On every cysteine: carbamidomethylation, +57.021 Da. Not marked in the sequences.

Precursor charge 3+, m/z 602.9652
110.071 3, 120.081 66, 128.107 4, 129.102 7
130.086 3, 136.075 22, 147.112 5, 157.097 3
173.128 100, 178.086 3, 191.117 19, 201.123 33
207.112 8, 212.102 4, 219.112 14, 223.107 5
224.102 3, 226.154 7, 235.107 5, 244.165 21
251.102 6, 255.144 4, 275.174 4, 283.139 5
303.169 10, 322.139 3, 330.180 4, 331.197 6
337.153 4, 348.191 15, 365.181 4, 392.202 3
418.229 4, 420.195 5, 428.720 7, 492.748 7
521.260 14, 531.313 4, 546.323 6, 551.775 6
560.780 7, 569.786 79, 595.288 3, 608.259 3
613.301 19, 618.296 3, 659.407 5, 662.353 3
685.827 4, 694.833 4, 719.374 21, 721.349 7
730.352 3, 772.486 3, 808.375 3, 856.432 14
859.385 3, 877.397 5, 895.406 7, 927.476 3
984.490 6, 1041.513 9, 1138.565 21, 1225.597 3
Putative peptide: SLFAYSPGGAHGMLSSPK [firm, 99%]
Formula: C81H123N21O24S; Mass error: -1.8 ppm; From protein: AT-rich interactive domain-containing protein 3A (ARID3A, Q99856); Location: 357-374; Organism: Homo sapiens; Order not shown by the fragments: S1-L2
Explained peaks: y(1) +K (147.112) | y(2) +P (244.165) | y(3) +S (331.197) | y(4) +S (418.229) | y(5) +L (531.313) | y(6) +M (662.353) | y(7) +G (719.374) | y(8) +H (856.432) | y(8)++ (428.720) | y(9) +A (927.476) | y(10) +G (984.490) | y(10)++ (492.748) | y(11) +G (1041.513) | y(11)++ (521.260) | y(12) +P (1138.565) | y(12)++ (569.786) | y(13) +S (1225.597) | y(13)++ (613.301) | y(14)++ +Y (694.833) | y(15)++ +A (730.352) | b(2) +SL (201.123) | b(3) +F (348.191) | y(1)-H2O (129.102) | y(1)-NH3 (130.086) | y(2)-H2O (226.154) | y(3)-H2O++ (157.097) | y(12)-H2O++ (560.780) | y(14)-H2O++ (685.827) | y(15)-H2O++ (721.349) | b(3)-H2O (330.180) | a(2) (173.128) | internal-FA-CO (191.117) | internal-AY-CO (207.112) | internal-PGG (212.102) | internal-FA (219.112) | internal-YS-CO (223.107) | internal-AY (235.107) | internal-YS (251.102) | internal-PGGA (283.139) | internal-AYS (322.139) | internal-PGGAH (420.195) | immonium H (110.071) | immonium F (120.081) | immonium Y (136.075)

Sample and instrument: The sample was prepared from Homo sapiens. Fragmentation | HCD.